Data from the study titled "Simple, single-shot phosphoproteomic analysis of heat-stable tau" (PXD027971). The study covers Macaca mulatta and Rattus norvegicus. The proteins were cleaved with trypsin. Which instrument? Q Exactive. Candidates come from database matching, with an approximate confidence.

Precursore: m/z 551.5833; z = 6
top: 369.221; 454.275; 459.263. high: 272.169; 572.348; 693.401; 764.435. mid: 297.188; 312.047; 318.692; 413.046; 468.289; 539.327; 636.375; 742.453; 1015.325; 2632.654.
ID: ETSSPAS[Phospho]PQNLQSDTPAFSYAS[Phospho]LAGPAVPPR at M+1
Confidence: long shot
Other contenders: ETSS[Phospho]PASPQNLQSDTPAFSYAS[Phospho]LAGPAVPPR at M+1 [long shot]
These differ only in where the modification sits.
Observed mass: 3303.456 Da (M+1 peak)
Assigned peaks (best match): [(272.169, "y2"), (318.692, "y6^2+"), (369.221, "y3"), (468.289, "y4"), (539.327, "y5"), (636.375, "y6"), (693.401, "y7"), (764.435, "y8")]